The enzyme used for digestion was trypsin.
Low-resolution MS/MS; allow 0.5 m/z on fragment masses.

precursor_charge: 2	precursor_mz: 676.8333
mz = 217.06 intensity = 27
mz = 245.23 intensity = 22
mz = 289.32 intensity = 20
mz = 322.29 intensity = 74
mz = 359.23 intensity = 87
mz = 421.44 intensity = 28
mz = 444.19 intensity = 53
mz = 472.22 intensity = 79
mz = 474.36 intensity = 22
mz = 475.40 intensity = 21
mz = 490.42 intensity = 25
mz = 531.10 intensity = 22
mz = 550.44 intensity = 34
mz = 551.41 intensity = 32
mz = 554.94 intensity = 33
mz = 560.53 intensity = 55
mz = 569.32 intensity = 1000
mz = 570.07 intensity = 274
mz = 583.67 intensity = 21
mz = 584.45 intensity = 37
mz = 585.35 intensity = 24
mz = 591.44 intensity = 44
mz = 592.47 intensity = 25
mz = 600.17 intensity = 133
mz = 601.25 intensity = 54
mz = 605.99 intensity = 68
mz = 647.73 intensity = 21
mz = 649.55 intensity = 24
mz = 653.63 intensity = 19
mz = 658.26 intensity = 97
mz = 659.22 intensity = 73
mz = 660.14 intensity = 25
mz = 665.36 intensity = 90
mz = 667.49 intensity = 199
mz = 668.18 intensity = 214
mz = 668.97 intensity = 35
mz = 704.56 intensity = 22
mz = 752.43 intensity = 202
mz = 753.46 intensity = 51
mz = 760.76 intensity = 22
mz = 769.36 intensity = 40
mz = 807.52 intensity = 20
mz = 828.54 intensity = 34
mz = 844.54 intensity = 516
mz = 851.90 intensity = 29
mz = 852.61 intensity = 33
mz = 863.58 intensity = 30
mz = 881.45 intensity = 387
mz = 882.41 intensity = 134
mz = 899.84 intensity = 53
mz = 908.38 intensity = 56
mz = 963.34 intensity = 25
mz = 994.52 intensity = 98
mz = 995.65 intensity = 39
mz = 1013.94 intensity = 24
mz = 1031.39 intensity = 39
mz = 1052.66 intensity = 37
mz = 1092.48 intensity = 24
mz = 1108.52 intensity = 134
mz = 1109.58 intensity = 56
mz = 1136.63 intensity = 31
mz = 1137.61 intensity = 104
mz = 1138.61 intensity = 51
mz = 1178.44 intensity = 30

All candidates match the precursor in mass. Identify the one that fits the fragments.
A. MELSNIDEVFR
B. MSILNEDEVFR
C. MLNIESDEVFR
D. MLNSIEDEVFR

Candidate C. Matched b and y fragment ions: 8 for A, 7 for B, 15 for C and 11 for D.

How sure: very high, 99%
Fragment annotation: 322.29 = y2, 421.44 = y3, 550.44 = y4, 665.36 = y5, 752.43 = y6, 881.45 = y7, 994.52 = y8, 1108.52 = y9, 554.94 = y9++, 245.23 = b2, 359.23 = b3, 472.22 = b4, 668.18 = precursor-H2O++, 753.46 = y6 M+1, 882.41 = y7 M+1, 995.65 = y8 M+1, 1109.58 = y9 M+1